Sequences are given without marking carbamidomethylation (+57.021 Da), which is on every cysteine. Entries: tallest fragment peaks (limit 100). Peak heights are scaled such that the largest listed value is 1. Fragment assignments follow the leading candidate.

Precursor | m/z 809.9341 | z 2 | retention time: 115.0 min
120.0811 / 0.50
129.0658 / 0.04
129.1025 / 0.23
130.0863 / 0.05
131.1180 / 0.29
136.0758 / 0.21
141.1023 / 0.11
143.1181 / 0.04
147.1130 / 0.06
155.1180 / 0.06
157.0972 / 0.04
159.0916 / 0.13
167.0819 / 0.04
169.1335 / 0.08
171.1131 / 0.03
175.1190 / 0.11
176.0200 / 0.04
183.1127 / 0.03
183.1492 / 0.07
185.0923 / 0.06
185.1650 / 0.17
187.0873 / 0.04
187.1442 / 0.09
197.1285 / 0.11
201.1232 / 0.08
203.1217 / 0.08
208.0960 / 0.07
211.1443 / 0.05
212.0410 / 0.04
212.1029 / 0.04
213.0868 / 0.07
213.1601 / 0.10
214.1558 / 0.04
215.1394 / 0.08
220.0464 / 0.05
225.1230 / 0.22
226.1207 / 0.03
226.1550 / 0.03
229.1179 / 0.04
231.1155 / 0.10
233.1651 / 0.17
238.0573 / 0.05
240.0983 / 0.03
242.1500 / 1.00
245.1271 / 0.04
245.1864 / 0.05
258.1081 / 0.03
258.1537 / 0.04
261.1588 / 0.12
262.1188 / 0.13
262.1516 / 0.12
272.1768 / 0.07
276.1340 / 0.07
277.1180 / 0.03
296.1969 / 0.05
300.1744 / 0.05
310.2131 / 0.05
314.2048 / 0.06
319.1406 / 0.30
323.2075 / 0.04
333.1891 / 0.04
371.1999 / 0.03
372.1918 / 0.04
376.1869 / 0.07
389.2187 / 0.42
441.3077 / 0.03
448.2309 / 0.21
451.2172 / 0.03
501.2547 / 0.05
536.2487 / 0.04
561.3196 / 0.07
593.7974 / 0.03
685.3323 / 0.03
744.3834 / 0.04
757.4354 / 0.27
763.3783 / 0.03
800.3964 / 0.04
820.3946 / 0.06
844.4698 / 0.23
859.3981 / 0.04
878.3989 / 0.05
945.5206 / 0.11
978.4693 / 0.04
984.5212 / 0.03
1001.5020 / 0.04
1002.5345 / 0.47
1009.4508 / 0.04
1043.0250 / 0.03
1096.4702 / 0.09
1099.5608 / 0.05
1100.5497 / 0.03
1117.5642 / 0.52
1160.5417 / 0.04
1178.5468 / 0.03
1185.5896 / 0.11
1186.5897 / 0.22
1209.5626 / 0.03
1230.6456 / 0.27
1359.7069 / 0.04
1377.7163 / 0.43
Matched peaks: 242.1500 is b2+, 1117.5642 is y10+, 120.0811 is Imm-F, 1002.5345 is y9+, 1377.7163 is y12+, 389.2187 is b3+, 757.4354 is y6+, 1230.6456 is y11+, 844.4698 is y7+, 225.1230 is b2-NH3+, 448.2309 is y3+, 185.1650 is internal VI-CO, 233.1651 is internal FL-CO, 159.0916 is Imm-W, 261.1588 is internal FL, 262.1516 is y2+, 175.1190 is y1+, 197.1285 is internal PV, 945.5206 is y8+, 213.1601 is internal VI, 169.1335 is internal PV-CO, 201.1232 is internal LD-CO, 376.1869 is internal FLD, 276.1340 is internal QF, 561.3196 is y4+, 185.0923 is internal SP, 310.2131 is internal PVI, 1099.5608 is y10-H2O+, 157.0972 is internal SP-CO, 744.3834 is y13-H2O++, 1359.7069 is y12-H2O+, 372.1918 is b3-NH3+, 167.0819 is internal SP-H2O, 214.1558 is a2+, 245.1271 is y2-NH3+, 229.1179 is internal LD, 984.5212 is y9-H2O+
Candidate peptides: {"LQFLDGTSPVIWSR": "99%"}
Monoisotopic mass: 1617.8515 Da
Precursor error: +1.3 ppm
Explained intensity: 61%
Cleavages seen: 11 of 13
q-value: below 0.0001
From protein: MAM and LDL-receptor class A domain-containing protein (NEMVEDRAFT_v1g239043, A7RL31)
Position in protein: 2911-2924
Species: Nematostella vectensis
Precursor neutral mass: 1617.854 Da

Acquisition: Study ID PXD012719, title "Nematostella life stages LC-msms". The sample analysed here came from Nematostella vectensis. Proteolysis: trypsin. Instrument: Q Exactive (fragmentation by HCD).